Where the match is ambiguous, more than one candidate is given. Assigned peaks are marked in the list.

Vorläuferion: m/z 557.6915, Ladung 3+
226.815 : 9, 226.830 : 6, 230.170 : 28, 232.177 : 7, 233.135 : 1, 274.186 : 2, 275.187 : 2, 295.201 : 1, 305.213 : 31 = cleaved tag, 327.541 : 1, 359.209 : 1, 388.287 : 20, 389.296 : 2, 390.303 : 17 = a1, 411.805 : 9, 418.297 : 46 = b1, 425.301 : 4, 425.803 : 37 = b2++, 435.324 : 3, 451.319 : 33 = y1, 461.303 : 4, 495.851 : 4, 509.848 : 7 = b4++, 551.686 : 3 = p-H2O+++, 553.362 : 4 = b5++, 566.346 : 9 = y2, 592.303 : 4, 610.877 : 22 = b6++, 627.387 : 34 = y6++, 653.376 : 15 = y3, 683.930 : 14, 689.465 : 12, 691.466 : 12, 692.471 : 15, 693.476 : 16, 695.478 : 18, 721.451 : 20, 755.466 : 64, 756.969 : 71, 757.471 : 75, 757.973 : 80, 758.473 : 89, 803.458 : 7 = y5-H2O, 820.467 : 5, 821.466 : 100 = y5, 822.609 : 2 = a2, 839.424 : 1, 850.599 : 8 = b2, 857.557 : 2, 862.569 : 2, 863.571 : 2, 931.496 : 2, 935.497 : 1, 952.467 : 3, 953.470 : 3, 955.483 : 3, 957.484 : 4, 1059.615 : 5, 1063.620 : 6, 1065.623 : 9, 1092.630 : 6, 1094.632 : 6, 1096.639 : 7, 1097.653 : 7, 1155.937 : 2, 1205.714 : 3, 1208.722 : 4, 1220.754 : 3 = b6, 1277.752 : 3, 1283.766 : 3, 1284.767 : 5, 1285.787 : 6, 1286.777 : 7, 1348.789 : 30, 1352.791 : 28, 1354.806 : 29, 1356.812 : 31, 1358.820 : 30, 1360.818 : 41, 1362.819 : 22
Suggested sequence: (+304.21)-IK(+304.21)PASDK(+304.21) (confidence 0.98)
Mods: a TMTpro tag on the N-terminus, a TMTpro tag on K2 and a TMTpro tag on K7
Elemental formula: C57[13C]21H134N12[15N]6O20
Calculated mass: 1670.0548 Da
Matched intensity: 29%
Bonds covered: 5 of 6
From protein: Probable acyl-CoA carboxylase alpha chain protein (Bd3577, Q6MHG8)
Residues: 120-126
Organism: Bdellovibrio bacteriovorus
Precursor neutral mass: 1670.053 Da
Order not shown by the fragments: P3-A4

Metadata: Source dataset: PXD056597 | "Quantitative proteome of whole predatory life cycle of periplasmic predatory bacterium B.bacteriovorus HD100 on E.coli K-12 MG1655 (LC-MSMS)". Sample origin: Bdellovibrio bacteriovorus HD100. Recorded for this sample: strain: HD100 and K-12 MG1655; material: cell pellet; genotype: wild type; medium: Ca/HEPES buffer. Peptides were generated by digestion with trypsin. Data were collected on Orbitrap Fusion Lumos.